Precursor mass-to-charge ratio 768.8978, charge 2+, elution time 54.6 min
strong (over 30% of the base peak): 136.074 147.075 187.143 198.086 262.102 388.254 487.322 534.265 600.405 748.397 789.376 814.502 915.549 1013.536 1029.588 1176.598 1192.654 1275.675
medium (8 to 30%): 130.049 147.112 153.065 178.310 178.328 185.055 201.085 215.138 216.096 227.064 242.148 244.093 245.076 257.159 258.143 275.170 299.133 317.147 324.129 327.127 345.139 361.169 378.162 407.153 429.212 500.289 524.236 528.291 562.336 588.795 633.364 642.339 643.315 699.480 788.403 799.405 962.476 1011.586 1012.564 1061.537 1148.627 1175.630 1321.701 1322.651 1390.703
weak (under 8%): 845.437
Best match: GSAEYNTDVLVIQK 99%
Modifications: none | Calculated mass: 1535.7831 Da | Error: -1.4 ppm | Bond coverage: 11 of 13 | Precursor neutral mass: 1535.781 Da | Order not fixed by the main ion series: G1-A3
Annotation:
136.074: immonium Y
147.112: y1
198.086: b3-H2O
201.085: int AE
216.096: b3
242.148: int IQ
257.159: y2-H2O
258.143: y2-NH3
275.170: y2
317.147: a4
327.127: b4-H2O
345.139: b4
388.254: y3
407.153: int EYN
487.322: y4
600.405: y5
699.480: y6
814.502: y7
915.549: y8
1011.586: y9-H2O
1012.564: y9-NH3
1029.588: y9
1175.630: y10-NH3
1192.654: y10
1321.701: y11

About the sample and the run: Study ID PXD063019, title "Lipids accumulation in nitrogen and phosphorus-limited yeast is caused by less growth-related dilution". Organisms in this study: Yarrowia lipolytica and Rhodotorula toruloides. Experimental condition: strain: IFO0880; material: cells; method: label-free data-dependent acquisition, Orbitrap Fusion Lumos. Cleavage enzyme: trypsin. Acquired with HCD fragmentation.